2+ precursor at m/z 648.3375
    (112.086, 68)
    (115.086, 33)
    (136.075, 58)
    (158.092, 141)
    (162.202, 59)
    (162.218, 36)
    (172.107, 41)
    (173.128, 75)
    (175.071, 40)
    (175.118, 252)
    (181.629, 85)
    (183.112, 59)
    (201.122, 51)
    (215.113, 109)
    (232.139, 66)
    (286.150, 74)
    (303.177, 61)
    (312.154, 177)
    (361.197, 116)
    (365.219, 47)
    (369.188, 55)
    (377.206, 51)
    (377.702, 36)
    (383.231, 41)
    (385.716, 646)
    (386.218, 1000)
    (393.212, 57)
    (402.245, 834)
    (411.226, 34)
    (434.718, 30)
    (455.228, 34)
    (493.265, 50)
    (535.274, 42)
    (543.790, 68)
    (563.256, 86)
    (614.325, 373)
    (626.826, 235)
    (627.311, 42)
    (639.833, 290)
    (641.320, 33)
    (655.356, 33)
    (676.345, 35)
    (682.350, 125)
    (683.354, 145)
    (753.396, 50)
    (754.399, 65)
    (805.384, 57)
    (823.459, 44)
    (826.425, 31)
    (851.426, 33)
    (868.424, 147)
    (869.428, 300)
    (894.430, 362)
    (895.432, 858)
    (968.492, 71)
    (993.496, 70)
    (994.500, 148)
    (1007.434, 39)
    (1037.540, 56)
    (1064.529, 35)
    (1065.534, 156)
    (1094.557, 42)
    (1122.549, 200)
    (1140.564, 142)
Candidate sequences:
#1 [Gln->pyro-Glu]-QVTVDRPDVAGR | near certain, 99%
Calculated mass: 1294.6630 Da
Precursor error: -1.9 ppm
Share of listed intensity explained: 45%
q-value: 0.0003
Precursor neutral mass: 1294.660 Da
Order not fixed by the main ion series: Q1-T3, P7-D8
Assignments: y1 175.118 | y2 232.139 | y3 303.177 | y4 402.245 | y6 614.325 | y7++ 385.716 | b3 312.154 | b4 411.226 | b6 682.350 | b8 894.430 | b9 993.496 | b10 1064.529 | y1-NH3 158.092 | y2-NH3 215.113 | y3-NH3 286.150 | y7-NH3 753.396 | y7-NH3++ 377.206 | y8-NH3 868.424 | y8-NH3++ 434.718 | b4-H2O 393.212 | a2 183.112 | a4 383.231 | internal VT-CO 173.128 | internal VT 201.122 | internal DRP 369.188 | imm. R-NH3 112.086

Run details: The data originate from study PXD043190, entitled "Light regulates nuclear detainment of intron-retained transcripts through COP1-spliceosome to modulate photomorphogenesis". Sampled organism(s): Arabidopsis thaliana. Sample details: genotype: DCS3 overexpression (HA tag); treatment: immunoprecipitation bait DCS3 (HA tag). Digestion: trypsin. Fragment spectra were generated by HCD and measured on Orbitrap Fusion.